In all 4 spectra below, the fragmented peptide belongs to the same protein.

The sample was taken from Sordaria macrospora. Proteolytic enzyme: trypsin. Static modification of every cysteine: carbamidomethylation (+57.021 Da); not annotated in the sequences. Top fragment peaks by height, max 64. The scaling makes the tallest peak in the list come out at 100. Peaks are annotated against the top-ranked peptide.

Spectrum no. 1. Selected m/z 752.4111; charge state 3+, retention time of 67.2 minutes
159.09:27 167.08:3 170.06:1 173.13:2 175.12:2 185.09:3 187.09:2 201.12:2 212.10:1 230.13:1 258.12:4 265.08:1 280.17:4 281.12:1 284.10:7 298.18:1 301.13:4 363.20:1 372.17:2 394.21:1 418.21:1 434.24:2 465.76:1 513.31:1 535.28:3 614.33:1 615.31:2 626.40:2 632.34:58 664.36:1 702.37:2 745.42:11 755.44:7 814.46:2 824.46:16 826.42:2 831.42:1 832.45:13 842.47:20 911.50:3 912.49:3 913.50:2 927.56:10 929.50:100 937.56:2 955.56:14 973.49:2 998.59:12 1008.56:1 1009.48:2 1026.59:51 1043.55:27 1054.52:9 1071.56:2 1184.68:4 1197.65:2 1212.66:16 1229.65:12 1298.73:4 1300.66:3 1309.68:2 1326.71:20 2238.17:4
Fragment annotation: 175.12 [y1] | 363.20 [y3] | 434.24 [y4] | 535.28 [y5] | 632.34 [y6] | 745.42 [y7] | 832.45 [y8] | 929.50 [y9] | 1043.55 [y10] | 615.31 [y11^2+] | 1300.66 [y12] | 1071.56 [y20^2+] | 513.31 [b5] | 626.40 [b6] | 755.44 [b7] | 842.47 [b8] | 955.56 [b9] | 1026.59 [b10] | 1212.66 [b11] | 1326.71 [b12] | 911.50 [b17^2+] | 614.33 [y6-18] | 912.49 [y9-17] | 824.46 [b8-18] | 1309.68 [b12-17] | 927.56 [a9] | 998.59 [a10] | 1184.68 [a11] | 1298.73 [a12] | 167.08 [int PS-18] | 173.13 [int SI-28] | 185.09 [int PS] | 201.12 [int SI] | 212.10 [int NP] | 230.13 [int AW-28] | 258.12 [int AW] | 280.17 [int PSL-18] | 298.18 [int PSL] | 301.13 [int WN] | 372.17 [int AWN] | 159.09 [imm W]
Putative IDs: {"LRGVSIESIAWNPSLPTASTR": "99%"}

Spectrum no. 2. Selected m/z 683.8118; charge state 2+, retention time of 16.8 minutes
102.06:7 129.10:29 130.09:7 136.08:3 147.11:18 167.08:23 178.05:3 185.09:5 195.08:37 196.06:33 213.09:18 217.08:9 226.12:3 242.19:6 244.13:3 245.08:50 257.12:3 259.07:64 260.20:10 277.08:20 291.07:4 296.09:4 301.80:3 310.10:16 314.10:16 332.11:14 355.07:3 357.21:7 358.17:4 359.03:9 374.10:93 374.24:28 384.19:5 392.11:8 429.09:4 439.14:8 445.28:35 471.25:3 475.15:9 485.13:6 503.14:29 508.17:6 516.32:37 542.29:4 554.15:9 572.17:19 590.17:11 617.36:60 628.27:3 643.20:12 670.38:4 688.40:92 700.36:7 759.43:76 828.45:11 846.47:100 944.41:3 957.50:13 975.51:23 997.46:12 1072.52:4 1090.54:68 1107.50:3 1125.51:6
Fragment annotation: 147.11 [y1] | 260.20 [y2] | 374.24 [y3] | 445.28 [y4] | 516.32 [y5] | 617.36 [y6] | 688.40 [y7] | 759.43 [y8] | 846.47 [y9] | 975.51 [y10] | 1090.54 [y11] | 277.08 [b2] | 392.11 [b3] | 129.10 [y1-18] | 130.09 [y1-17] | 242.19 [y2-18] | 357.21 [y3-17] | 670.38 [y7-18] | 828.45 [y9-18] | 957.50 [y10-18] | 1072.52 [y11-18] | 213.09 [b2-64] | 259.07 [b2-18] | 374.10 [b3-18] | 503.14 [b4-18] | 590.17 [b5-18] | 102.06 [a1] | 217.08 [int ES] | 226.12 [int AAT-18] | 244.13 [int AAT] | 245.08 [int DE] | 257.12 [int AAN] | 314.10 [int DES-18] | 332.11 [int DES] | 358.17 [int TAAN]
Putative IDs: {"EM[Oxidation]DESAATAANIK": "99%"}

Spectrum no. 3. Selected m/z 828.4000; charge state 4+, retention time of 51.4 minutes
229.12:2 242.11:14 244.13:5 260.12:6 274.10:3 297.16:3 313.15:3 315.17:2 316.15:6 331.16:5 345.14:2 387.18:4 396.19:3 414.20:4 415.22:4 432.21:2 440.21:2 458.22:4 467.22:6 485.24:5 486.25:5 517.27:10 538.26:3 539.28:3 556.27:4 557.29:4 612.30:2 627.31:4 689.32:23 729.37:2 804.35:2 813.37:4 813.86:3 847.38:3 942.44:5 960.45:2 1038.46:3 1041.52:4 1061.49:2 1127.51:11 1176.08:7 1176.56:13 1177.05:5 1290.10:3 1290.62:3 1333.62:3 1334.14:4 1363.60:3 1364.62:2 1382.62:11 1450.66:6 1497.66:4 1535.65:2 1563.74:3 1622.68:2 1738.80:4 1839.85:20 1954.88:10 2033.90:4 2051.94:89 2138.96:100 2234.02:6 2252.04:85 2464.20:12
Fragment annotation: 517.27 [y4] | 689.32 [y6] | 804.35 [y7] | 1038.46 [y9] | 1382.62 [y12] | 1497.66 [y13] | 813.37 [y14^2+] | 1738.80 [y15] | 1839.85 [y16] | 1954.88 [y17] | 2051.94 [y18] | 2138.96 [y19] | 2252.04 [y20] | 1176.08 [y21^2+] | 2464.20 [y22] | 1290.10 [y23^2+] | 1333.62 [y24^2+] | 260.12 [b3] | 331.16 [b4] | 432.21 [b5] | 847.38 [b10] | 960.45 [b11] | 1176.56 [y10-18] | 1364.62 [y12-18] | 2033.90 [y18-18] | 1061.49 [y19-17^2+] | 2234.02 [y20-18] | 242.11 [b3-18] | 313.15 [b4-18] | 414.20 [b5-18] | 485.24 [b6-18] | 556.27 [b7-18] | 627.31 [b8-18] | 942.44 [b11-18] | 229.12 [int DL] | 244.13 [int TAA] | 274.10 [int ASD] | 315.17 [int AATA] | 316.15 [int SDL] | 345.14 [int QDT] | 415.22 [int SDLV]
Putative IDs: {"STAATAAASDLVISPDTLQDTSRPHDGDVNER": "99%"}

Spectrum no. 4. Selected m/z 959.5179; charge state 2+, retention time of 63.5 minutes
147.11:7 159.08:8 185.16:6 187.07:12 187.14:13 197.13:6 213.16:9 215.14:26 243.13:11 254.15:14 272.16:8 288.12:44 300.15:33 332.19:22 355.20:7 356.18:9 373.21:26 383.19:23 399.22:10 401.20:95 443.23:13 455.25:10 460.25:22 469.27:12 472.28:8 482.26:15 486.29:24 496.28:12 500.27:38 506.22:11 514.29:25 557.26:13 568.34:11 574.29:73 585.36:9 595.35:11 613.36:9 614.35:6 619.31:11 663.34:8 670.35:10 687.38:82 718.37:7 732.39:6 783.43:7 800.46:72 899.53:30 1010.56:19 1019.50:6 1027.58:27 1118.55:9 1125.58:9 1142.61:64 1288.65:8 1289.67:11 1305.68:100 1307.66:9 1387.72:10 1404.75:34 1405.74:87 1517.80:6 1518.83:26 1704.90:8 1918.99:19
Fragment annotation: 147.11 [y1] | 332.19 [y3] | 460.25 [y4] | 574.29 [y5] | 687.38 [y6] | 800.46 [y7] | 899.53 [y8] | 1027.58 [y9] | 1142.61 [y10] | 1305.68 [y11] | 1404.75 [y12] | 215.14 [b2] | 272.16 [b3] | 401.20 [b4] | 514.29 [b5] | 613.36 [b6] | 1019.50 [b9] | 443.23 [y4-17] | 557.26 [y5-17] | 670.35 [y6-17] | 783.43 [y7-17] | 1010.56 [y9-17] | 1125.58 [y10-17] | 1288.65 [y11-17] | 1387.72 [y12-17] | 197.13 [b2-18] | 254.15 [b3-18] | 383.19 [b4-18] | 496.28 [b5-18] | 595.35 [b6-18] | 187.14 [a2] | 373.21 [a4] | 486.29 [a5] | 585.36 [a6] | 159.08 [int TG] | 185.16 [int IV-28] | 187.07 [int GE] | 213.16 [int IV] | 243.13 [int EI] | 288.12 [int TGE] | 300.15 [int GEI] | 399.22 [int GEIV] | 506.22 [int VYDQ]
Putative IDs: {"LTGEIVYDQVILNQGQK": "99%"}

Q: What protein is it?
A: Pep3/Vps18/deep orange domain-containing protein (SMACR_05357, A0A8S8ZDY3).

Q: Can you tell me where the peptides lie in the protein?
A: LRGVSIESIAWNPSLPTASTR (123-143), STAATAAASDLVISPDTLQDTSRPHDGDVNER (244-275), LTGEIVYDQVILNQGQK (357-373), EMDESAATAANIK (841-853).

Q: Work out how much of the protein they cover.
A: The peptides cover 83 of the 973 residues, i.e. 9%.